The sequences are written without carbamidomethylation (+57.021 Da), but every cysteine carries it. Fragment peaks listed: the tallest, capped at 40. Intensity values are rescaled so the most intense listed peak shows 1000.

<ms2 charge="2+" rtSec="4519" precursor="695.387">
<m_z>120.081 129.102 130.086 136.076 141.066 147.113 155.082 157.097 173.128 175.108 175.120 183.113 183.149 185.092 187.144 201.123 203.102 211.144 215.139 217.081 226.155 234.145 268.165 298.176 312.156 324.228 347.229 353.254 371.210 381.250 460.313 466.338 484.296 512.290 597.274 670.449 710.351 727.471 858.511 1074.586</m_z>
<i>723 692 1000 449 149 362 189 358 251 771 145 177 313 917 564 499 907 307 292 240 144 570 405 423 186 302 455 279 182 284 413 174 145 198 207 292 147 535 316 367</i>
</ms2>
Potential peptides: {"TTISEMGPLLLSK": 0.99}
Calculated monoisotopic mass: 1388.7585 Da | Explained intensity: 77% | Backbone bonds with an ion: 9 of 12 | Taxon: Treponema denticola
Ions assigned:
* 130.086 = y1-NH3
* 185.092 = b2-H2O
* 203.102 = b2
* 175.108 = a2
* 129.102 = y1-H2O
* 234.145 = y2
* 187.144 = TI-CO internal
* 727.471 = y7
* 201.123 = IS internal
* 347.229 = y3
* 298.176 = b3-H2O
* 460.313 = y4
* 268.165 = GPL internal
* 1074.586 = y10
* 147.113 = y1
* 858.511 = y8
* 183.149 = PL-CO internal
* 211.144 = PL internal
* 324.228 = PLL internal
* 215.139 = TI internal
* 670.449 = y6
* 381.250 = GPLL internal
* 173.128 = IS-CO internal
* 217.081 = SE internal
* 155.082 = GP internal
* 183.113 = IS-H2O internal

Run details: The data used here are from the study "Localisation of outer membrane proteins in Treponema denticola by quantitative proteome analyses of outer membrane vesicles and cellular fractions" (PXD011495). organism=Treponema denticola ATCC 35405. Experimental condition: strain: ATCC 35405. Enzyme: trypsin. MS used: Q Exactive.